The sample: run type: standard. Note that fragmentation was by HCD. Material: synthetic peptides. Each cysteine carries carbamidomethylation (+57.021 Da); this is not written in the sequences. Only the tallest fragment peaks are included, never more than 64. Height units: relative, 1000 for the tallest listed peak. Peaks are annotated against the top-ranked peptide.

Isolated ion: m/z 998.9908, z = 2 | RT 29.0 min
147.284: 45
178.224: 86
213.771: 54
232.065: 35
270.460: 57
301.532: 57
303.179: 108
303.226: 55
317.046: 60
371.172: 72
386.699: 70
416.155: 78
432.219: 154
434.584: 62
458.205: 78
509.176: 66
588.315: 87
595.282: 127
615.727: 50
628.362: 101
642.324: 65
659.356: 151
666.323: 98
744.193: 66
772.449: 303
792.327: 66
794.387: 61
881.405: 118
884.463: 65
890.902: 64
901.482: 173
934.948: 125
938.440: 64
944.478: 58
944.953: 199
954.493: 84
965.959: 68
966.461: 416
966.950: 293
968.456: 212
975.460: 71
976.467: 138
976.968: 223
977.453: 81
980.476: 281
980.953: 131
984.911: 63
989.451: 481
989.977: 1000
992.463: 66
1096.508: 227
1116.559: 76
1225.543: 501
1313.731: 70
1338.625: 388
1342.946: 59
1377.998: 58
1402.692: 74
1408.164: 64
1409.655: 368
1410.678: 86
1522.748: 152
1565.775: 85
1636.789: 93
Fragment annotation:
ion	m/z
y2	303.179
y3	432.219
y4	595.282
y5	666.323
y6	794.387
y7	881.405
y8	968.456
y9	1096.508
y10	1225.543
y11	1338.625
y12	1409.655
y13	1522.748
y14	1636.789
y16 2+	934.948
b5	588.315
b6	659.356
b7	772.449
b8	901.482
b10	1116.559
b13	1402.692
b14	1565.775
b4-NH3	458.205
b6-NH3	642.324
b8-NH3	884.463
parent-H2O 2+	989.977
Call: KTMNLAIEQSSQAYEQR
Chance of being right: 99%
Alternative assignments: none close
Mods: none
Formula: C83H137N25O30S
Mass error: -0.7 ppm
Bonds covered: 14 of 16
Measured neutral mass: 1995.967 Da